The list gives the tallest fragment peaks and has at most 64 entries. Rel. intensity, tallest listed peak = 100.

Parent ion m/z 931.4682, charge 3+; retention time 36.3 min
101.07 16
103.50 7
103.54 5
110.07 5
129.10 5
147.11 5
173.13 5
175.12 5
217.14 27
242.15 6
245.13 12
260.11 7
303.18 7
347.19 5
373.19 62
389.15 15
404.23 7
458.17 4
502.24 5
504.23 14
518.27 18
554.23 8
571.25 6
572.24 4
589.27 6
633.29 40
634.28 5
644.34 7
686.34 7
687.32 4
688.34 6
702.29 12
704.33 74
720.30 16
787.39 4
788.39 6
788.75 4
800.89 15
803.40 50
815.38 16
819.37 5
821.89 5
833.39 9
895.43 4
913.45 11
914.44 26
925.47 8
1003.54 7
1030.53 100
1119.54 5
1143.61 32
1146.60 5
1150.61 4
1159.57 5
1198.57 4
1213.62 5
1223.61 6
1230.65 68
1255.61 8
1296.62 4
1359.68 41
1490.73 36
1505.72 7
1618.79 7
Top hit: TVNDSLARFDASVEHFKQTALDAEK (probable)
Chemical formula: C121H190N34O42
Backbone bonds with an ion: 7 of 24
Protein match: Alanine--tRNA ligase (alaS, B2UKT4)
Residues: 790-814
Order not fixed by the main ion series: T1-V2, N3-D10, A11-E14, K17-D22, A23-E24
Fragment assignments:
101.07 16 imm Q
103.50 7 unknown
103.54 5 unknown
110.07 5 imm H
129.10 5 y1-H2O
147.11 5 y1
173.13 5 a2
175.12 5 unknown
217.14 27 unknown
242.15 6 unknown
245.13 12 unknown
260.11 7 unknown
303.18 7 unknown
347.19 5 y3
373.19 62 unknown
389.15 15 unknown
404.23 7 unknown
458.17 4 unknown
502.24 5 unknown
504.23 14 unknown
518.27 18 unknown
554.23 8 unknown
571.25 6 unknown
572.24 4 unknown
589.27 6 unknown
633.29 40 unknown
634.28 5 unknown
644.34 7 y11^2+
686.34 7 unknown
687.32 4 unknown
688.34 6 unknown
702.29 12 unknown
704.33 74 unknown
720.30 16 unknown
787.39 4 unknown
788.39 6 unknown
788.75 4 unknown
800.89 15 unknown
803.40 50 unknown
815.38 16 unknown
819.37 5 unknown
821.89 5 b15^2+
833.39 9 unknown
895.43 4 b16^2+
913.45 11 unknown
914.44 26 unknown
925.47 8 precursor-H2O^3+
1003.54 7 y9
1030.53 100 unknown
1119.54 5 b10
1143.61 32 unknown
1146.60 5 unknown
1150.61 4 y10
1159.57 5 unknown
1198.57 4 unknown
1213.62 5 unknown
1223.61 6 b22^2+
1230.65 68 unknown
1255.61 8 unknown
1296.62 4 y23^2+
1359.68 41 unknown
1490.73 36 unknown
1505.72 7 b14
1618.79 7 unknown
Likely also present: MIQMESLVQVADNTGAR (2+), giving 175.12 [y1] | 245.13 [b2] | 303.18 [y3] | 373.19 [b3] | 404.23 [y4] | 504.23 [b4] | 518.27 [y5] | 704.33 [y7] | 720.30 [b6] | 803.40 [y8] | 833.39 [b7] | 1030.53 [y10] | 1143.61 [y11] | 1159.57 [b10] | 1230.65 [y12] | 1359.68 [y13] | 1490.73 [y14] | 1618.79 [y15]

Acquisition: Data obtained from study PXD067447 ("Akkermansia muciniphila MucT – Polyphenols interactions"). Species of origin: Akkermansia muciniphila ATCC BAA-835. Conditions of this sample: strain: MucT (ATCC BAA-835); material: cells; medium: basal medium; treatment: vehicle control; time: 12 h. The enzyme used for digestion was trypsin. These are HCD spectra acquired on Orbitrap Exploris 480.